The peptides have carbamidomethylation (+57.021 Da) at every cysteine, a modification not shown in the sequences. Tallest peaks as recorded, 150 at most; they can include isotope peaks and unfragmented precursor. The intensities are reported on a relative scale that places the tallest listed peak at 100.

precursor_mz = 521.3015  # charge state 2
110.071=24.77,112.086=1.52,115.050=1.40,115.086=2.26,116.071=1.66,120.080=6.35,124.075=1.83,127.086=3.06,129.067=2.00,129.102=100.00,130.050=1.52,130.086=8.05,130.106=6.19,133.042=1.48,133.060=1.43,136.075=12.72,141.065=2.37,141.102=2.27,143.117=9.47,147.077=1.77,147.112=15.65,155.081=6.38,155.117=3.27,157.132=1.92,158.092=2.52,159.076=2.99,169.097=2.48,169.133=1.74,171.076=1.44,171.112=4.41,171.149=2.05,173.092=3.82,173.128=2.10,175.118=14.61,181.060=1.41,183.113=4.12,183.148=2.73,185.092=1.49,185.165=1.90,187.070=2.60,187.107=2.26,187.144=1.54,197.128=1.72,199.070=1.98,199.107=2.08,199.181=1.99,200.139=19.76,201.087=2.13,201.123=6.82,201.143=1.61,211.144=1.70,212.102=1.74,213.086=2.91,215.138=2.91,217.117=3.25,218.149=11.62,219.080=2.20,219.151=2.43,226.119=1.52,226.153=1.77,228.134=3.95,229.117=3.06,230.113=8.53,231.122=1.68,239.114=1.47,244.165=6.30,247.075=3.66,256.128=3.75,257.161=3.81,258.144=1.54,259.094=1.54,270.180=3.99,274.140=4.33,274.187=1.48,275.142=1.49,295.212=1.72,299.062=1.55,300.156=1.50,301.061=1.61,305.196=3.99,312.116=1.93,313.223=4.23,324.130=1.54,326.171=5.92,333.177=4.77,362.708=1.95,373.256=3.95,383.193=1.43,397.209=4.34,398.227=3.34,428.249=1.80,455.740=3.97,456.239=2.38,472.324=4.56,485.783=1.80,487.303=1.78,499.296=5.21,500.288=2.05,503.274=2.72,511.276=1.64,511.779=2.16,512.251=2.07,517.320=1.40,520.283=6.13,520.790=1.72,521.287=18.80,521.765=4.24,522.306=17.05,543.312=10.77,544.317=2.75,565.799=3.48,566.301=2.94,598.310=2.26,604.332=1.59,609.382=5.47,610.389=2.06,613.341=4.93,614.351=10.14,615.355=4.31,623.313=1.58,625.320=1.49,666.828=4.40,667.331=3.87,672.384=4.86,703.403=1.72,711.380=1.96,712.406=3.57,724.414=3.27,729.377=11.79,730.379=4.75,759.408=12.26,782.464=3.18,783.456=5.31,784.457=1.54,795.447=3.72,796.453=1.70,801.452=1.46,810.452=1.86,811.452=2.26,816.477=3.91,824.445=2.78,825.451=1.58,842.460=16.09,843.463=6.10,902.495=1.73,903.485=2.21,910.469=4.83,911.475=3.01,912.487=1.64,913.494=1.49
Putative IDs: not identified
Observed mass: 1040.588 Da

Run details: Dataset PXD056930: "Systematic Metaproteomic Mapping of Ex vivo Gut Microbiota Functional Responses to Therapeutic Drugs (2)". Sample conditions: organism: human gut metagenome; material: feces (ex vivo cultured gut microbiota). The proteins had been digested by trypsin. Fragment spectra were generated by HCD and measured on Orbitrap Exploris 480.